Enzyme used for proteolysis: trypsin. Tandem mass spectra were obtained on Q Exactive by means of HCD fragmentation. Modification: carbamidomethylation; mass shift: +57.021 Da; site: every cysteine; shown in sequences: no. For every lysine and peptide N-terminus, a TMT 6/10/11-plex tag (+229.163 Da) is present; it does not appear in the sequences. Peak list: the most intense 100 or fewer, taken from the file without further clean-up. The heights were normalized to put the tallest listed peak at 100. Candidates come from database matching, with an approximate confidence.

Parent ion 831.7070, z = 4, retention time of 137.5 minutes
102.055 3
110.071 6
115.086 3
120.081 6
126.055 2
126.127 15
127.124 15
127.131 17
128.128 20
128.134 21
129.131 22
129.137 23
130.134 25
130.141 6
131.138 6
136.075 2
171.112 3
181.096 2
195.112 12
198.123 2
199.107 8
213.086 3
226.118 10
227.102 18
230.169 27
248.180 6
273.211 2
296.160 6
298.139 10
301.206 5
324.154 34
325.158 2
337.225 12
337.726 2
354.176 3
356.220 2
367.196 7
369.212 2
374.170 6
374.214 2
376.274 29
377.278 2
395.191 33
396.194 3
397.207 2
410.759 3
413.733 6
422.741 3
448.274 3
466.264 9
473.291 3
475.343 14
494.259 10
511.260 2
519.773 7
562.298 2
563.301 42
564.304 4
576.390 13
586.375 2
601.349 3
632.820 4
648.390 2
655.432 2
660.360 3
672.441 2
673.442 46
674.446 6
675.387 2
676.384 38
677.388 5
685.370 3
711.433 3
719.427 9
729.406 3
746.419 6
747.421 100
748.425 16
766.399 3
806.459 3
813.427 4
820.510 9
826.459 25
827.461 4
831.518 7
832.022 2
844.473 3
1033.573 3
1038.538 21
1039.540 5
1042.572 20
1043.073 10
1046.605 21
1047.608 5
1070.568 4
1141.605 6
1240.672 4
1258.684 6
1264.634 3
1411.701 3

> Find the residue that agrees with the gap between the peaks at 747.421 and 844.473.
With a residue mass of 97.053, proline (P) matches the gap of 97.052.

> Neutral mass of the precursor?
3322.799 Da, which is the difference m/z − 1.00728 multiplied by 4.

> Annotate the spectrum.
[(376.27, "y1 +K"), (475.34, "y2 +V"), (576.39, "y3 +T"), (673.44, "y4 +P"), (337.23, "y4++"), (820.51, "y5 +F"), (410.76, "y5++"), (1046.61, "y7 +PE"), (1258.68, "y9 +PD"), (1042.57, "y14++"), (301.21, "b1 +A"), (448.27, "b2 +F"), (563.30, "b3 +D"), (676.38, "b4 +L"), (747.42, "b5 +A"), (844.47, "b6 +P"), (1070.57, "b8 +PE"), (1141.61, "b9 +A"), (1240.67, "b10 +V"), (1033.57, "b15++"), (655.43, "y4-H2O"), (729.41, "b5-H2O"), (826.46, "b6-H2O"), (273.21, "a1"), (648.39, "a4"), (719.43, "a5"), (171.11, "int(AV)"), (181.10, "int(PT-H2O)"), (195.11, "int(PP)"), (198.12, "int(PQ-CO)"), (199.11, "int(PT)"), (213.09, "int(DP)"), (226.12, "int(PQ)"), (227.10, "int(PE)"), (298.14, "int(PEA)"), (324.15, "int(PPE)"), (354.18, "int(PQQ)"), (374.17, "int(PEF)"), (395.19, "int(APPE)"), (397.21, "int(DLAP)"), (473.29, "int(KD)"), (494.26, "int(PPEAV)"), (601.35, "int(QKD)"), (685.37, "int(KDPD)"), (711.43, "int(PQQK)"), (102.06, "E immonium"), (120.08, "F immonium"), (230.17, "cleaved tag"), (126.13, "reporter"), (127.12, "reporter"), (127.13, "reporter"), (128.13, "reporter"), (128.13, "reporter"), (129.13, "reporter"), (129.14, "reporter"), (130.13, "reporter"), (130.14, "reporter"), (131.14, "reporter"), (325.16, "int(PPE) isotope"), (337.73, "y4++ isotope"), (377.28, "y1 isotope"), (396.19, "int(APPE) isotope"), (564.30, "b3 isotope"), (674.45, "y4 isotope"), (677.39, "b4 isotope"), (748.43, "b5 isotope"), (827.46, "b6-H2O isotope"), (1043.07, "y14++ isotope"), (1047.61, "y7 isotope")]

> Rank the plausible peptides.
AFDLAPPEAVPQQKDPDPEFPTVK
Match confidence: 99%

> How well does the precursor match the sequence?
Calculated m/z 831.7087 implies an error of -2.1 ppm.

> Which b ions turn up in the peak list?
b1, b2, b3, b4, b5, b6, b8, b9, b10 and b15.